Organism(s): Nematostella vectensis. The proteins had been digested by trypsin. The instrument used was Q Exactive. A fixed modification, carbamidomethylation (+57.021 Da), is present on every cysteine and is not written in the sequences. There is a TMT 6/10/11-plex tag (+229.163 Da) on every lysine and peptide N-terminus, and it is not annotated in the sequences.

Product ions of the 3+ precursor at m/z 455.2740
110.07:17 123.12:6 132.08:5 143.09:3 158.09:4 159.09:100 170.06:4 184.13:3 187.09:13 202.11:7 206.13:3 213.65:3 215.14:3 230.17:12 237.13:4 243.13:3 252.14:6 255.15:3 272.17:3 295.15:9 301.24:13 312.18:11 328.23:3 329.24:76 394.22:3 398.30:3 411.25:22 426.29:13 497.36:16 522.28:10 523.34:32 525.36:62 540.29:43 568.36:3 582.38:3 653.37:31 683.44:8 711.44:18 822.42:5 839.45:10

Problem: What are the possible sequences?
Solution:
1) VPVWLEVHR (almost certain, 99%)

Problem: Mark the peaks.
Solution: 110.07 imm(H), 158.09 y1-NH3, 159.09 imm(W), 206.13 y3(2+), 215.14 int. LE-CO, 230.17 cleaved tag, 237.13 int. VH, 243.13 int. LE, 295.15 y2-NH3, 301.24 a1, 312.18 y2, 329.24 b1, 394.22 y3-NH3, 398.30 a2, 411.25 y3, 426.29 b2, 497.36 a3, 522.28 y4-H2O, 525.36 b3, 540.29 y4, 653.37 y5, 683.44 a4, 711.44 b4, 822.42 y6-NH3, 839.45 y6